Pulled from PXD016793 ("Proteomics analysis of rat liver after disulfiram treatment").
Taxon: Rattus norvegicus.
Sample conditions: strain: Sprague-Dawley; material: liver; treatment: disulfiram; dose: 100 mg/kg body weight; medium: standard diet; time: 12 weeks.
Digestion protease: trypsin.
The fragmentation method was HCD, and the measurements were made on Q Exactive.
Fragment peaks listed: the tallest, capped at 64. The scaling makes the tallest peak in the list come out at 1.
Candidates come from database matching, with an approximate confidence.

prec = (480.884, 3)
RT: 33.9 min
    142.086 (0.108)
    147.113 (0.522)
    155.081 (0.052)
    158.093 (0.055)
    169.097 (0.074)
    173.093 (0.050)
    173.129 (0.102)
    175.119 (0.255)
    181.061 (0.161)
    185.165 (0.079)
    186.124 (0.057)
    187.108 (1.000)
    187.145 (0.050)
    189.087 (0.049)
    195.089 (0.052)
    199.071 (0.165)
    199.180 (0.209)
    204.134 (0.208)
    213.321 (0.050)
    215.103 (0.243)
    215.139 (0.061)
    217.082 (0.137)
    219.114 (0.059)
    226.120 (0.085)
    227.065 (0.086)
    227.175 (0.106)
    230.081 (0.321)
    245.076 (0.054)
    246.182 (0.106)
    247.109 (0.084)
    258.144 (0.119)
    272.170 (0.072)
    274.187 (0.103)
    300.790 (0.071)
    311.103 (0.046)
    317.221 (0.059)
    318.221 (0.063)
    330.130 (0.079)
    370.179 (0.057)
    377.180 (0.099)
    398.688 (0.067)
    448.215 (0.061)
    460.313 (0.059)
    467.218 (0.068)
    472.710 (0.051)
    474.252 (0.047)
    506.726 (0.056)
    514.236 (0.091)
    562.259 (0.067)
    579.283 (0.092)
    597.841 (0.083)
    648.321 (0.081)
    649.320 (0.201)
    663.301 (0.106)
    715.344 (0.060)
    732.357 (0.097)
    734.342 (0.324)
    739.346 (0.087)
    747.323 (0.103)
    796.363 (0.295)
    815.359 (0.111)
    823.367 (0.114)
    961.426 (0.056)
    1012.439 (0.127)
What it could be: {"DVDVSEGPQHSDR": 0.99}
Matched intensity: 33%
Backbone bonds with an ion: 9 of 12
Protein's organism: Rattus norvegicus
Observed mass: 1439.630 Da
Residues the ladder does not order: S5-E6, P8-Q9, S11-D12
Peaks accounted for: 158.093 y1-NH3 | 175.119 y1 | 187.108 a2 | 215.103 b2 | 330.130 b3 | 370.179 y6++ | 377.180 y3 | 398.688 y7++ | 506.726 y9++ | 514.236 y4 | 663.301 y12++ | 739.346 y6 | 796.363 y7 | 1012.439 y9